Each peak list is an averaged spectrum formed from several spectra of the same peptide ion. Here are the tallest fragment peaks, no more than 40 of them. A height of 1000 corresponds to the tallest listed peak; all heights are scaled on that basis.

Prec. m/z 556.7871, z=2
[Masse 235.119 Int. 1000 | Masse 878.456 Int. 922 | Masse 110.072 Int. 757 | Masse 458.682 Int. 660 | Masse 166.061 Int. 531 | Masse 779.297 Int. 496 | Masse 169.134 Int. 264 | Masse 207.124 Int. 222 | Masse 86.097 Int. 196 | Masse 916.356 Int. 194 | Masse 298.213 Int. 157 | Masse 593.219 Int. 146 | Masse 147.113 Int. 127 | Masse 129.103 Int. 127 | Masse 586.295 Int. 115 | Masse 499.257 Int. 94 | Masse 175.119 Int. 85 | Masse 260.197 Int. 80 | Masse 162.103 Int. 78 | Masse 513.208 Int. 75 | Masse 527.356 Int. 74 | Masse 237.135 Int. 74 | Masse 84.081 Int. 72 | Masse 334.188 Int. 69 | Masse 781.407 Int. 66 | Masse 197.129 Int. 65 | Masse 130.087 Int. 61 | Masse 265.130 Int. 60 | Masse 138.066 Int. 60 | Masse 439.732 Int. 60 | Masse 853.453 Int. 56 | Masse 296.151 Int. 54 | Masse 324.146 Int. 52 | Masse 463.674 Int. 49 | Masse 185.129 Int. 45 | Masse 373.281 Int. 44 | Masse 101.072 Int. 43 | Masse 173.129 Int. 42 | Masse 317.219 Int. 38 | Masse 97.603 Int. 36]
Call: PHPGMFLSAR
Posterior probability: 90%
PTMs: none; Calculated monoisotopic mass: 1111.5597 Da; Share of listed intensity explained: 46%
Labelled peaks:
175.119: y(1)
781.407: y(7)
878.456: y(8)
439.732: y(8)^2+
235.119: b(2)
499.257: y(9)-18^2+
207.124: a(2)
86.097: L/I immonium
110.072: H immonium

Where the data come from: Sample organism: Escherichia coli. For these spectra the fragmentation method was HCD.